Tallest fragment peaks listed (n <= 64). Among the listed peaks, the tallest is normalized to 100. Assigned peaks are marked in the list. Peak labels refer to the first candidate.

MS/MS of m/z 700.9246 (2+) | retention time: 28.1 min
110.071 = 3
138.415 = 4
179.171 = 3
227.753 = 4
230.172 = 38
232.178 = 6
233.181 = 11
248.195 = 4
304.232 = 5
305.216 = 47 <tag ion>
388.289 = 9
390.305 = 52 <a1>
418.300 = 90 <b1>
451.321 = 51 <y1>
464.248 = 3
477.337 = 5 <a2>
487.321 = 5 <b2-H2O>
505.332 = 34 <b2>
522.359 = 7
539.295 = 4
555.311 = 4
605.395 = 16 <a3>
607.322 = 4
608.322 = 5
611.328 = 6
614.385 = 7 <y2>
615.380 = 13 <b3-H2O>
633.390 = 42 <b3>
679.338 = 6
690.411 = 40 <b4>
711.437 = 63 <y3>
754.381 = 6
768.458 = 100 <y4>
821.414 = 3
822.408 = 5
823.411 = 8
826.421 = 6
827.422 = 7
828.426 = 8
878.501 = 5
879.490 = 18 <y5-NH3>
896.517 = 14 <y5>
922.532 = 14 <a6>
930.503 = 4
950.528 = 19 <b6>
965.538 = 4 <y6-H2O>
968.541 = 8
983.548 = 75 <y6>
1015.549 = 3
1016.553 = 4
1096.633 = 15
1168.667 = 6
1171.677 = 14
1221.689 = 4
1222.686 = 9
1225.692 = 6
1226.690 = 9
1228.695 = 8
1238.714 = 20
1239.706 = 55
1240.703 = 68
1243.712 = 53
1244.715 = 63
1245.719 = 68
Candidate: [TMTpro]-ISQGPYK[TMTpro] [confident]
Modified residues: a TMTpro tag on the N-terminus and a TMTpro tag on K7
Explained intensity: 55%
Cleavages seen: 6 of 6
Protein's organism: Homo sapiens
Measured neutral mass: 1399.835 Da
Residues whose order the peaks leave open: none

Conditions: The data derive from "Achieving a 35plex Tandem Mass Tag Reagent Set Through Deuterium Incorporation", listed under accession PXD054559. The sample is from Homo sapiens. Cleavage enzyme: trypsin. Fragmentation by HCD.